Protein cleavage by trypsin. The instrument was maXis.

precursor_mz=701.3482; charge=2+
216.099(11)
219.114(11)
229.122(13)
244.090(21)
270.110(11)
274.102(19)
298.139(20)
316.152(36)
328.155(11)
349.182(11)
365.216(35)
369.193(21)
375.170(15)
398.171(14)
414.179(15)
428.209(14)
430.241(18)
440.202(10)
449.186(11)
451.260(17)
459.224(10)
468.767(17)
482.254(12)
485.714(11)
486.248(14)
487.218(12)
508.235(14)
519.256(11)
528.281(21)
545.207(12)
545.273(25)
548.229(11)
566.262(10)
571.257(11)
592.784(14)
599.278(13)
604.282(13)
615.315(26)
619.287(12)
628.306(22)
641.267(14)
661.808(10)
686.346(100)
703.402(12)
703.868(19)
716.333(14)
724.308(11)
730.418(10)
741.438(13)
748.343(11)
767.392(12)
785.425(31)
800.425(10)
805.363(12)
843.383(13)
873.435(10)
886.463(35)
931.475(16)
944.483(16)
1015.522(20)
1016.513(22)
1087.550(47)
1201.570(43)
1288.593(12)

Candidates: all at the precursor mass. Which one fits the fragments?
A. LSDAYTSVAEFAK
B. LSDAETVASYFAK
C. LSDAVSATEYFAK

B (LSDAETVASYFAK). The number of matched b and y ions is 5 for A, 11 for B and 7 for C.

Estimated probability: 99%
Fragment annotation: 274.102: int(SDA), 298.139: b3-H2O, 316.152: b3, 365.216: y3, 398.171: int(SYF), 528.281: y4, 592.784: y11-NH3++, 599.278: b6-H2O, 615.315: y5, 686.346: y6, 716.333: b7, 785.425: y7, 886.463: y8, 1015.522: y9, 1201.570: y11, 1288.593: y12